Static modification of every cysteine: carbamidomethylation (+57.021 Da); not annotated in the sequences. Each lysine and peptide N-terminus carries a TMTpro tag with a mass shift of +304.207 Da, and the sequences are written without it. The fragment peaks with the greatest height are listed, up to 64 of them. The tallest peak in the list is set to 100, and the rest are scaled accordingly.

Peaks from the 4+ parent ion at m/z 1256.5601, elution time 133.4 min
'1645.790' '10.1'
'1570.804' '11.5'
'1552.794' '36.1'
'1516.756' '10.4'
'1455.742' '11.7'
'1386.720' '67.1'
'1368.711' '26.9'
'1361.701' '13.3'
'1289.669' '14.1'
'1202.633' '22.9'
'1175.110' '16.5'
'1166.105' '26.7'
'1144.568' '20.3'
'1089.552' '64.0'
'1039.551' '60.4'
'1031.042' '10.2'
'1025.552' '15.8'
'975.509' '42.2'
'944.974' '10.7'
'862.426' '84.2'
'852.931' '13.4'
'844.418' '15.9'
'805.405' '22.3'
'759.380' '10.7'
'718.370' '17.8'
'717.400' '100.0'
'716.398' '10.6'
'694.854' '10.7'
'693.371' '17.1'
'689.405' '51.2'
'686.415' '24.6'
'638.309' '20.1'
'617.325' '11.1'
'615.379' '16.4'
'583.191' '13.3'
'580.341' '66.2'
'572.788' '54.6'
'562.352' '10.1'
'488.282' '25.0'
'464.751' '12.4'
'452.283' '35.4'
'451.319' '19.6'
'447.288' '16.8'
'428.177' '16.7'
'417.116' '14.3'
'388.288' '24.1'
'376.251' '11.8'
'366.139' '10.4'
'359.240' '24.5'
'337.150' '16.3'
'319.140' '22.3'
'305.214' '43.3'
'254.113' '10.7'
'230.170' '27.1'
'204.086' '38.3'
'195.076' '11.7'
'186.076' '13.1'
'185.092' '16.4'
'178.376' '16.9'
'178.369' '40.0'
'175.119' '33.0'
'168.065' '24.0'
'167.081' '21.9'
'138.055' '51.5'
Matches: {"FQHPNTDMLQEKPSSPS[+79.9663]PMPS[+79.9663]ST[+79.9663]PS[+79.9663]PSLNLGSTEEAIR": 0.30, "FQHPNTDMLQEKPSSPS[+79.9663]PMPSS[+79.9663]T[+79.9663]PS[+79.9663]PSLNLGSTEEAIR": 0.25, "FQHPNTDMLQEKPSSPS[+79.9663]PMPS[+79.9663]S[+79.9663]TPS[+79.9663]PSLNLGSTEEAIR": 0.20, "FQHPNTDMLQEKPSSPSPMPS[+79.9663]S[+79.9663]T[+79.9663]PS[+79.9663]PSLNLGSTEEAIR": 0.05}
Protein: Caveolae-associated protein 2 (Cavin2, Q63918); Species: Mus musculus; Precursor neutral mass: 5022.211 Da
Annotation (top candidate): 167.08 int(PS-H2O); 175.12 y1; 185.09 int(PS); 305.21 tag ion; 359.24 y3; 428.18 int(PNTD); 452.28 b1; 464.75 b5(2+); 488.28 y4; 562.35 int(EK); 572.79 b7(2+); 580.34 b2; 617.33 y5; 638.31 b8(2+); 689.41 a3; 693.37 b12(3+); 694.85 b9(2+); 717.40 b3; 718.37 y6; 805.41 y7; 844.42 y8-H2O; 862.43 y8; 975.51 y9; 1031.04 b12-NH3(2+); 1039.55 b12(2+); 1089.55 y10; 1144.57 b7; 1166.11 b15-H2O(2+); 1175.11 b15(2+); 1202.63 y11; 1289.67 y12; 1368.71 y13-H2O; 1386.72 y13; 1455.74 y14-H3PO4; 1516.76 b10; 1552.79 y15-H3PO4; 1645.79 b11

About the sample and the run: This sample is of Mus musculus origin. Experimental condition: material: pancreas tissue; extract: phosphopeptide enrichment (Fe-NTA). enzyme=trypsin. The instrument was Orbitrap Fusion Lumos, and the fragmentation method was HCD.